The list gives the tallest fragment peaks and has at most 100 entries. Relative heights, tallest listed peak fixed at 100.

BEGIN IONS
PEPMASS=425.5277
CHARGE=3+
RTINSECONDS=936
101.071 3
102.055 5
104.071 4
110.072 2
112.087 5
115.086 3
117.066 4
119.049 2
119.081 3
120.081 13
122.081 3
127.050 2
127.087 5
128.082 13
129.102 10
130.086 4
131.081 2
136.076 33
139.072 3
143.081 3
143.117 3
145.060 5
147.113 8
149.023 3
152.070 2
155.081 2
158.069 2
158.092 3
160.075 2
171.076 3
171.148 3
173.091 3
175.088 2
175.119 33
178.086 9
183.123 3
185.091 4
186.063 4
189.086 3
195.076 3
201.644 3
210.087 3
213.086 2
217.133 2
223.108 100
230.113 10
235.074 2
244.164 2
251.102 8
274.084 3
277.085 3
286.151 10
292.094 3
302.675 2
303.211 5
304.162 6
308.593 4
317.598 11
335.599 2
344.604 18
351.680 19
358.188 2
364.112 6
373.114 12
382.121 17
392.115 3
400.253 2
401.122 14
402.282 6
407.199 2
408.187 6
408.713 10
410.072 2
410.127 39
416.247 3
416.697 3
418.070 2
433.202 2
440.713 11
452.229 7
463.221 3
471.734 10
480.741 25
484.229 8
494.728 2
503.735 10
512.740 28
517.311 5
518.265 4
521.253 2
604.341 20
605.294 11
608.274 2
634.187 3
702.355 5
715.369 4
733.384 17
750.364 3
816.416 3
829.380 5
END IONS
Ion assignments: y1 +R = 175.119; y2 +K = 303.211; y3 +V = 402.282; y3²⁺ = 201.644; y4 +D = 517.311; y5 +S = 604.341; y5²⁺ = 302.675; y6 +E = 733.384; y7²⁺ +M(+15.99) = 440.713; y8²⁺ +S = 484.229; y9²⁺ +G = 512.740; b2 +SY = 251.102; y1-NH3 = 158.092; y6-H2O = 715.369; y6-H2O²⁺ = 358.188; y7-CH4SO = 816.416; y7-CH4SO²⁺ = 408.713; y8-CH4SO²⁺ = 452.229; y9-CH4SO²⁺ = 480.741; y9-H2O²⁺ = 503.735; a2 = 223.108; int(GSM(+15.99)-H2O) = 274.084; int(GSM(+15.99)) = 292.094; Imm-E = 102.055; Imm-R-NH3 = 112.087; Imm-Y = 136.076
Putative IDs:
1) SYGSM(+15.99)ESDVKR - high
Formula: C51H83N15O21S
Theoretical neutral mass: 1273.5609 Da
Mass error: +0.3 ppm
Bond coverage: 9 of 10
Protein: PPIase cyclophilin-type domain-containing protein (AXG93_2884s1190, A0A176WNB5)
Residues: 177-187
Organism: Marchantia polymorpha
Precursor neutral mass: 1273.561 Da
Order taken from the database: S1-Y2

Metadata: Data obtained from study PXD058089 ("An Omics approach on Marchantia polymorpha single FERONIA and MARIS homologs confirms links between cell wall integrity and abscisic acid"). The origin of the sample is Marchantia polymorpha. The sample: run type: fraction series; material: thallus with rhizoids; pooled conditions: Tak-1, Tak-2, Mpfer-1, Mpmri-1; extract: strong cation exchange fractionation; fraction: SCX fraction 6. Digested with trypsin. Mass spectrometer Q Exactive Plus, fragmentation HCD.